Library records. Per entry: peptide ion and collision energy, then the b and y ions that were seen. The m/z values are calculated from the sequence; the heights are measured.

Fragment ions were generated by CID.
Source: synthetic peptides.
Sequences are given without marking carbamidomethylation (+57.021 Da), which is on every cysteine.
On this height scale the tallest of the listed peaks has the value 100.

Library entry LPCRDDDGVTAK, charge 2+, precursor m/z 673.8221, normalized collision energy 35
218.150 6 y2
319.198 23 y3
371.175 2 b3
418.266 5 y4
436.682 1 b7^2+
465.193 2 b8^2+
475.287 72 y5
488.738 1 y9^2+
514.727 6 b9^2+
527.276 6 b4
565.251 6 b10^2+
568.754 14 y10^2+
590.314 29 y6
600.769 8 b11^2+
617.280 28 y11^2+
642.303 46 b5
705.341 14 y7
757.330 43 b6
820.368 5 y8
872.357 100 b7
929.378 10 b8
976.469 3 y9
1028.447 40 b9
1129.494 17 b10
1136.500 3 y10
1200.531 29 b11

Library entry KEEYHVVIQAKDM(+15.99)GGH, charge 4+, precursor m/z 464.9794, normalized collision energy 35
156.077 14 y1
213.098 6 y2
270.120 3 y3
324.824 3 y9^3+
330.642 16 y6^2+
344.158 29 b5^2+
366.161 8 y7^2+
376.201 5 b9^3+
387.187 10 b3
390.869 11 y11^3+
393.693 25 b6^2+
399.880 5 b10^3+
417.155 13 y4
430.190 14 y8^2+
436.556 17 y12^3+
442.579 10 b11^3+
443.227 21 b7^2+
480.921 10 b12^3+
486.732 59 y9^2+
490.910 63 y13^3+
499.769 6 b8^2+
529.933 6 b13^3+
532.182 19 y5
533.924 21 y14^3+
536.266 100 y10^2+
548.940 27 b14^3+
550.251 11 b4
563.798 8 b9^2+
567.947 16 b15^3+
576.939 89 y15^3+
585.800 30 y11^2+
599.317 8 b10^2+
654.330 5 y12^2+
660.277 5 y6
663.364 3 b11^2+
687.310 19 b5
731.314 11 y7
786.378 3 b6
794.395 2 b13^2+
859.373 3 y8

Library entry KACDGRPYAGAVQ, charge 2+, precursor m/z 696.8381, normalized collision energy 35
246.145 2 y2
344.663 1 b6^2+
360.170 1 b3
445.241 2 y5
459.743 3 y9^2+
475.197 25 b4
510.240 4 b9^2+
538.751 2 b10^2+
574.269 33 b11^2+
597.272 2 y11^2+
608.304 2 y6
623.803 100 b12^2+
632.791 13 y12^2+
688.320 55 b6
705.357 3 y7
918.479 36 y9
948.436 6 b8
1019.473 7 b9
1033.506 5 y10
1076.494 2 b10
1147.531 9 b11
1193.537 8 y11
1246.600 13 b12
1264.574 13 y12

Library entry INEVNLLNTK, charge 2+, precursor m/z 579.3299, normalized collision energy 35
228.134 28 b2
248.160 9 y2
294.689 2 y5^2+
357.177 30 b3
362.203 44 y3
456.245 30 b4
465.766 5 y8^2+
475.287 56 y4
522.788 19 y9^2+
570.288 100 b5
588.372 14 y5
683.372 16 b6
702.414 93 y6
796.456 21 b7
801.483 60 y7
910.499 9 b8
930.525 86 y8
1011.547 5 b9
1044.568 14 y9

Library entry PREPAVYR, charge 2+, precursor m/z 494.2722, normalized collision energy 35
175.119 46 y1
240.632 4 b4^2+
254.161 41 b2
254.648 8 y4^2+
276.150 3 b5^2+
303.174 7 y5^2+
325.685 4 b6^2+
338.182 15 y2
383.204 34 b3
407.216 25 b7^2+
437.251 43 y3
445.746 23 y7^2+
480.257 44 b4
508.288 5 y4
551.294 16 b5
605.341 100 y5
650.362 61 b6
734.383 61 y6
813.425 54 b7

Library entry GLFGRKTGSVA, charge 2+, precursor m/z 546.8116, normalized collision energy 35
171.113 8 b2
189.123 5 y2
276.155 1 y3
318.181 6 b3
330.203 2 b6^2+
333.177 4 y4
375.203 2 b4
380.727 6 b7^2+
388.225 9 y8^2+
409.238 8 b8^2+
434.225 5 y5
452.754 30 b9^2+
461.759 100 y9^2+
502.288 70 b10^2+
518.301 4 y10^2+
531.304 12 b5
562.320 6 y6
659.399 30 b6
718.421 4 y7
760.446 21 b7
775.442 22 y8
817.468 12 b8
904.500 6 b9
922.510 22 y9

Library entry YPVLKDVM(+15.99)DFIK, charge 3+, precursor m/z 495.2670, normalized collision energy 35
147.113 3 y1
261.123 8 b2
360.192 3 b3
407.265 5 y3
408.237 5 b7^2+
442.215 1 y7^2+
473.276 3 b4
481.754 1 b8^2+
506.263 7 y8^2+
522.292 3 y4
539.268 5 b9^2+
562.805 16 y9^2+
612.339 61 y10^2+
612.802 50 b10^2+
660.865 100 y11^2+
669.328 5 y5
883.423 3 y7

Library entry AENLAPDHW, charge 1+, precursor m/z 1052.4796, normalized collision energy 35
342.156 18 y2
428.214 2 b4
457.183 3 y3
499.251 5 b5
554.236 100 y4
625.273 21 y5
738.357 9 y6
848.390 61 b8
852.400 24 y7
981.442 2 y8